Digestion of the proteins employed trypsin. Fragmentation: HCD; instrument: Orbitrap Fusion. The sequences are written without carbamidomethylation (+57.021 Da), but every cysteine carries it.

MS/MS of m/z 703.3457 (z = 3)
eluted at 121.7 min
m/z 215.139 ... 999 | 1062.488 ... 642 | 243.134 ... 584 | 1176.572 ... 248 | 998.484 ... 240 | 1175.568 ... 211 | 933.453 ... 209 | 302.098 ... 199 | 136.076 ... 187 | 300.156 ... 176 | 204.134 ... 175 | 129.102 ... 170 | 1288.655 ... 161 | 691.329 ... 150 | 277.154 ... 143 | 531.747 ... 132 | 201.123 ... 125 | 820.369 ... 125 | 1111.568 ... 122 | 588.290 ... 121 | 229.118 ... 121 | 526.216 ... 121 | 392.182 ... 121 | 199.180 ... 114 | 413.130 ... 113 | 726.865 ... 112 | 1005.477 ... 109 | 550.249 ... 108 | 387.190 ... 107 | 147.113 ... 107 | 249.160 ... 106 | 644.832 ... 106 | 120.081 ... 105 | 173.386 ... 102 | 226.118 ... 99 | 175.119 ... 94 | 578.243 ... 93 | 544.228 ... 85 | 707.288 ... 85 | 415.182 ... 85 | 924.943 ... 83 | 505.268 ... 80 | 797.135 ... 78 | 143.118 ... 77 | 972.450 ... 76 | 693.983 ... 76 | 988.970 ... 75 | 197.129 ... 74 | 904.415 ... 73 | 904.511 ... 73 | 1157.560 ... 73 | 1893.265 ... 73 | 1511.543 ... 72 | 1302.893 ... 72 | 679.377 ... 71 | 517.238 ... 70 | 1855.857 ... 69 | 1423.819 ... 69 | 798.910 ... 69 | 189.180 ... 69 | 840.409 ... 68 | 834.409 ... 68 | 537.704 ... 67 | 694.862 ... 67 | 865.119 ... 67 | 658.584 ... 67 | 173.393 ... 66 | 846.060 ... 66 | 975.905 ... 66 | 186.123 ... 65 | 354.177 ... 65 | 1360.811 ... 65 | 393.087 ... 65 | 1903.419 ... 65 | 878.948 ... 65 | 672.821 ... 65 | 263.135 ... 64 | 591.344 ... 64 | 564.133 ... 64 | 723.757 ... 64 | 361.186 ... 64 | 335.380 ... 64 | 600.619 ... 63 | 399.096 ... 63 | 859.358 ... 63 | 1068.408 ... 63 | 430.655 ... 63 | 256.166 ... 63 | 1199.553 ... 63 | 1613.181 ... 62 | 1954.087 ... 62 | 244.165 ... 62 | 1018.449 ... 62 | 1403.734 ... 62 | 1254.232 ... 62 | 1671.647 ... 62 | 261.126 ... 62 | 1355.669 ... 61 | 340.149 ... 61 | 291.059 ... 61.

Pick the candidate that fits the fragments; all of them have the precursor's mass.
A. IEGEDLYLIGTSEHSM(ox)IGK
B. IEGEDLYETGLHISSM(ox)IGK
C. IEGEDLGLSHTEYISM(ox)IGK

A
Per candidate, the matched b and y ions number 16 for A, 10 for B and 7 for C.

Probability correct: 0.98
Matched peaks: 147.113 = y1, 204.134 = y2, 904.415 = y8, 1005.477 = y9, 1062.488 = y10, 531.747 = y10^2+, 1175.568 = y11, 588.290 = y11^2+, 1288.655 = y12, 644.832 = y12^2+, 840.409 = y15^2+, 243.134 = b2, 300.156 = b3, 544.228 = b5, 820.369 = b7, 933.453 = b8, 129.102 = y1-H2O, 186.123 = y2-H2O, 998.484 = y10-CH4SO, 1111.568 = y11-CH4SO, 1157.560 = y11-H2O, 924.943 = y17-NH3^2+, 988.970 = y18-H2O^2+, 526.216 = b5-H2O, 972.450 = b18-H2O^2+, 215.139 = a2, 201.123 = internal DL-CO, 229.118 = internal DL, 249.160 = internal LY-CO, 261.126 = internal M(ox)I, 277.154 = internal LY, 302.098 = internal GED, 392.182 = internal DLY, 415.182 = internal GEDL, 505.268 = internal DLYL, 136.076 = imm Y, 1176.572 = y11 13C